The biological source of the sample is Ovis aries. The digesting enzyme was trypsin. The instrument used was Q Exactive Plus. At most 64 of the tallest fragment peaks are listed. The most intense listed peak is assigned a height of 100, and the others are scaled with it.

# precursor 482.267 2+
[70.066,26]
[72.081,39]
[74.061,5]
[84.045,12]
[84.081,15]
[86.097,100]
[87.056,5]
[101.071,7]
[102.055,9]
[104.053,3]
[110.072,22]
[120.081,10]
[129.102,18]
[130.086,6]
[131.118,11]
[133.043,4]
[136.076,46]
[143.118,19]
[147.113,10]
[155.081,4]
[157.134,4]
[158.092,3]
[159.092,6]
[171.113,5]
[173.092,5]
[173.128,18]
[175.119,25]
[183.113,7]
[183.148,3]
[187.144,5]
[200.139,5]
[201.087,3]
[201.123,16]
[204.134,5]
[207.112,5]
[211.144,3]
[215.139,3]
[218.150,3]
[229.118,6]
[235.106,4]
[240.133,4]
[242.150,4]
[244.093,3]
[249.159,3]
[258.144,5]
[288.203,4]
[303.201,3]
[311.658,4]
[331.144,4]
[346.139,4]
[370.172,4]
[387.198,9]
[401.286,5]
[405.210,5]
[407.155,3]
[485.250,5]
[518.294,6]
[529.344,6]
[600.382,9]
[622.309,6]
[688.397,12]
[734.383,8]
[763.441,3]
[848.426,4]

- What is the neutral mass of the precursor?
  Neutral mass = 2 × (m/z − 1.00728) = 962.519 Da.

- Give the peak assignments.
  175.119 -> y1 +R, 288.203 -> y2 +L, 401.286 -> y3 +I, 529.344 -> y4 +Q, 600.382 -> y5 +A, 763.441 -> y6 +Y, 201.087 -> b2 +EA, 158.092 -> y1-17, 346.139 -> b3-18, 102.055 -> a1, 173.092 -> a2, 84.045 -> E-18 immonium, 86.097 -> L/I immonium, 101.071 -> Q immonium, 136.076 -> Y immonium

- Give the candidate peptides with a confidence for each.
  EAYAQILR
Estimated confidence: almost certain

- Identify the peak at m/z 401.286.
  The peak at m/z 401.286 comes from y3, that is, the last 3 residues (ILR), charge 1+.

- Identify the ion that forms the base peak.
  m/z 86.097 is identified as L/I immonium, representing the immonium ion of leucine or isoleucine.

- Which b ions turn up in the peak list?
  b2.

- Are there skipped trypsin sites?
  No site was missed.